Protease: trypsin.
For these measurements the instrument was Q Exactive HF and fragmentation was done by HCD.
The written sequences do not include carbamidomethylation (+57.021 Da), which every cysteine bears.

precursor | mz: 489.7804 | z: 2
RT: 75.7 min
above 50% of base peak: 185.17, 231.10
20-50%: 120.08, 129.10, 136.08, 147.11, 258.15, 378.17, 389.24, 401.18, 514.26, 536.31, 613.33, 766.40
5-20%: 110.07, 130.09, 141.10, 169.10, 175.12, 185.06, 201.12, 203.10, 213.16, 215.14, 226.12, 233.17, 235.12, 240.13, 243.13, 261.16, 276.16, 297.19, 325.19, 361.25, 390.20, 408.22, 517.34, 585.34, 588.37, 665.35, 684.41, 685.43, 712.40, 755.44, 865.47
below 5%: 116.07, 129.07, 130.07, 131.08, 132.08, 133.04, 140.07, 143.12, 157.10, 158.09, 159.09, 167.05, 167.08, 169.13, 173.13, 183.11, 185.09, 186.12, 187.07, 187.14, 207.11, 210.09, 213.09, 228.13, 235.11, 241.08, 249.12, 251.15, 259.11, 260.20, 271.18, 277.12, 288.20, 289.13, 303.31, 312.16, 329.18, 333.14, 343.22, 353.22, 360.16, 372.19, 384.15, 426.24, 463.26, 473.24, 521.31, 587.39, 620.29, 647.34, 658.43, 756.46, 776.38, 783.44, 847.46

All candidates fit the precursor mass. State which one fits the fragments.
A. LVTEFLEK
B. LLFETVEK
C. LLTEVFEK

It is A, LVTEFLEK.

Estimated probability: 99%
Interpreted peaks: {"147.11": "y_1 +K", "276.16": "y_2 +E", "389.24": "y_3 +L", "536.31": "y_4 +F", "665.35": "y_5 +E", "766.40": "y_6 +T", "865.47": "y_7 +V", "213.16": "b_2 +LV", "129.10": "y_1-H2O", "130.09": "y_1-NH3", "258.15": "y_2-H2O", "647.34": "y_5-H2O", "847.46": "y_7-H2O", "185.17": "a_2", "360.16": "internal TEF-H2O", "372.19": "internal EFL-H2O", "378.17": "internal TEF", "390.20": "internal EFL", "120.08": "imm F"}